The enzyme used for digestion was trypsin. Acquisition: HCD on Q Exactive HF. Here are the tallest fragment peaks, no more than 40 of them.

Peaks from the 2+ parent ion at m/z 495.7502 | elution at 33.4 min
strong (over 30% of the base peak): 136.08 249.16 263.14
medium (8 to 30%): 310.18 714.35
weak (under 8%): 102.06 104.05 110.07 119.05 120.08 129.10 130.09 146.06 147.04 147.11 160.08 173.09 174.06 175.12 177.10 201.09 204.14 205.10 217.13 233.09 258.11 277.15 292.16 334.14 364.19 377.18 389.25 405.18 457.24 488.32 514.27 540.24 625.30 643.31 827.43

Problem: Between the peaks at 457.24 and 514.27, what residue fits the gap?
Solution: The interval measures 57.03 and matches glycine (G), residue mass 57.02.

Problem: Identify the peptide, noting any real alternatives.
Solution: YLAEGFYK
Confidence: secure, 99%

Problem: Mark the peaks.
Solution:
m/z 136.08: immonium Y
m/z 249.16: a2
m/z 714.35: y6
m/z 310.18: y2
m/z 129.10: y1-H2O
m/z 277.15: b2
m/z 514.27: y4
m/z 120.08: immonium F
m/z 827.43: y7
m/z 147.11: y1
m/z 258.11: internal AEG
m/z 643.31: y5
m/z 201.09: internal AE
m/z 405.18: internal AEGF
m/z 130.09: y1-NH3
m/z 457.24: y3
m/z 334.14: internal EGF
m/z 292.16: y2-H2O
m/z 102.06: immonium E
m/z 625.30: y5-H2O
m/z 173.09: internal AE-CO